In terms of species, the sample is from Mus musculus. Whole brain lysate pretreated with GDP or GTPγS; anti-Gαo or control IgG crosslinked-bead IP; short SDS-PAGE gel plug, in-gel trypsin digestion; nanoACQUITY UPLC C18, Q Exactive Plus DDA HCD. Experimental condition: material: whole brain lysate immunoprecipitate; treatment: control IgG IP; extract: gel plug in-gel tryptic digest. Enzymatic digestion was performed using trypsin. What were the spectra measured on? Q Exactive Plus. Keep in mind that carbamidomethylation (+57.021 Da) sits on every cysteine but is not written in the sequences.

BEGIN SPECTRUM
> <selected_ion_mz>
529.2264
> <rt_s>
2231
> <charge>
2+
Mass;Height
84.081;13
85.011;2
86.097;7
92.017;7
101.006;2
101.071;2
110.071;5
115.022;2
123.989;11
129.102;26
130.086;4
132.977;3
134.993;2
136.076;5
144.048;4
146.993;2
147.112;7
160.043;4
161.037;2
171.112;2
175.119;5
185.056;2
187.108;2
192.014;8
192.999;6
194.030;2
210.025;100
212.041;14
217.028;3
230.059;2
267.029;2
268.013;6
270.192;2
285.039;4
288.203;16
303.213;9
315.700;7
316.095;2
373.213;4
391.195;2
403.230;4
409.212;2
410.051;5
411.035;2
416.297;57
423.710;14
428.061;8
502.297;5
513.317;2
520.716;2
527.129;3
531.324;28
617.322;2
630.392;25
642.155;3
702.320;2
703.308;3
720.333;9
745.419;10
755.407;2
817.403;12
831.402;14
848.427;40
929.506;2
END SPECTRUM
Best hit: KDM[Oxidation]CSWSK (prob. 60%) / something unlisted (prob. 40%)
Identified fragments: Imm-K-NH3 (84.08), y1-H2O (129.10), y1-NH3 (130.09), y1 (147.11), precursor-NH3 2+ (520.72)